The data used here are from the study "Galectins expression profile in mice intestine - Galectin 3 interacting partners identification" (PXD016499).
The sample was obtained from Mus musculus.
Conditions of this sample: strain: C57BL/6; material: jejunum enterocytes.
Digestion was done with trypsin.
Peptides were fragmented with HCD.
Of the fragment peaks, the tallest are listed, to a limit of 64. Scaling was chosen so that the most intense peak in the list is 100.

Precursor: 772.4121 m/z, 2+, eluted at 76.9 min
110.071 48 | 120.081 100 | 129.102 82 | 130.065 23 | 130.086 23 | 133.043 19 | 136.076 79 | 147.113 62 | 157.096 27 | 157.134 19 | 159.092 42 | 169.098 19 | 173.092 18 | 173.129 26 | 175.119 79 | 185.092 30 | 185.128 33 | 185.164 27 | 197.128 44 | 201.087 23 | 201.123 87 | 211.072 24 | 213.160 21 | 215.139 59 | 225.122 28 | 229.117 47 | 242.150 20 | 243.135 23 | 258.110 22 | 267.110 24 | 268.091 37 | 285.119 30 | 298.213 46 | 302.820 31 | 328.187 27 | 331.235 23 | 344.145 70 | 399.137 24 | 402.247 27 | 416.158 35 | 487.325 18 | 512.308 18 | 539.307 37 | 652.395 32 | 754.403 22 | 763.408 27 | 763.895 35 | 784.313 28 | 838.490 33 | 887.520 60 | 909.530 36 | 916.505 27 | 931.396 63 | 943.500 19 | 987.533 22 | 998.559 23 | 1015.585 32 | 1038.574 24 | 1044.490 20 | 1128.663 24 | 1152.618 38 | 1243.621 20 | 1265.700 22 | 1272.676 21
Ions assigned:
  147.113 y1+
  331.235 y3+
  487.325 y5+
  887.520 y9+
  1015.585 y10+
  1128.663 y11+
  285.119 b2+
  416.158 b3+
  129.102 y1-H2O+
  130.086 y1-NH3+
  201.123 y2-NH3+
  998.559 y10-NH3+
  267.110 b2-H2O+
  268.091 b2-NH3+
  399.137 b3-NH3+
  763.408 precursor-H2O++
  763.895 precursor-NH3++
Matches:
  [+42.0106]-QNMLQGTEIGVLAK 0.85
Molecular formula: C66H114N18O22S
Calculated monoisotopic mass: 1542.8076 Da
Mass error: +1.3 ppm
Intensity explained: 29%
Source protein: GTP:AMP phosphotransferase AK3, mitochondrial (Ak3, Q9WTP7)
Measured neutral mass: 1542.810 Da
Order not shown by the fragments: Q1-N2, G6-I9, G10-V11, L12-A13